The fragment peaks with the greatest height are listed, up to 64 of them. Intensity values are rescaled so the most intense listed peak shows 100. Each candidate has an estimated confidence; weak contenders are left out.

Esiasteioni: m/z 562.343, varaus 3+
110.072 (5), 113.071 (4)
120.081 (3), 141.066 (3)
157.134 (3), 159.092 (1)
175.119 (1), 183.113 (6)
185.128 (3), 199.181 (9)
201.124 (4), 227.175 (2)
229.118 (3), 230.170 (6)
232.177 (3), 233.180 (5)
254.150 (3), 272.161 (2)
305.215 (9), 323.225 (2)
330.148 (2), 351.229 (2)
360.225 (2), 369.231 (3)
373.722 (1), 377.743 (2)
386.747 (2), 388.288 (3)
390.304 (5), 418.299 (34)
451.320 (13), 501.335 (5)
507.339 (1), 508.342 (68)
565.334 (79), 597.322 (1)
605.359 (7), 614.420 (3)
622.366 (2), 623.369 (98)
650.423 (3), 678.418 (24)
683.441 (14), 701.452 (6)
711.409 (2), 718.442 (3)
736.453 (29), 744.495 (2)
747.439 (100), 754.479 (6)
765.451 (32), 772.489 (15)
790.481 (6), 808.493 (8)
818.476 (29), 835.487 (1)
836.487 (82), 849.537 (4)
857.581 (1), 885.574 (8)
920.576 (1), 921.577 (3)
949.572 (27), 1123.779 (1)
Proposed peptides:
1. [+304.2071]-IM[+15.9949]LSALIDGK[+304.2071] (confidence 99%)
Modifications: a TMTpro tag on the N-terminus, oxidation on M2 and a TMTpro tag on K10
Chemical formula: C63[13C]14H135N13[15N]4O21S
Monoisotopic mass: 1684.0090 Da
Share of listed intensity explained: 89%
Bonds covered: 9 of 9
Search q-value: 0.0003
Species: Python bivittatus
Neutral mass: 1684.007 Da
Order not shown by the fragments: none
Assignments: 451.320 [y1]; 508.342 [y2]; 623.369 [y3]; 736.453 [y4]; 849.537 [y5]; 920.576 [y6]; 418.299 [b1]; 565.334 [b2]; 678.418 [b3]; 765.451 [b4]; 836.487 [b5]; 949.572 [b6]; 605.359 [y3-H2O]; 718.442 [y4-H2O]; 501.335 [b2-CH4SO]; 614.420 [b3-CH4SO]; 701.452 [b4-CH4SO]; 747.439 [b4-H2O]; 772.489 [b5-CH4SO]; 818.476 [b5-H2O]; 885.574 [b6-CH4SO]; 390.304 [a1]; 650.423 [a3]; 808.493 [a5]; 921.577 [a6]; 157.134 [int(AL-CO)]; 183.113 [int(LS-H2O)]; 185.128 [int(AL)]; 199.181 [int(LI-CO)]; 201.124 [int(LS)]; 227.175 [int(LI)]; 229.118 [int(ID)]; 254.150 [int(LSA-H2O)]; 272.161 [int(LSA)]; 305.215 [whole tag]

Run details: Sample from Python bivittatus. The digesting enzyme was trypsin. The data come from Q Exactive HF-X. Peaks come from MaxQuant's processed lists, in which most multiply charged fragments are given as 1+.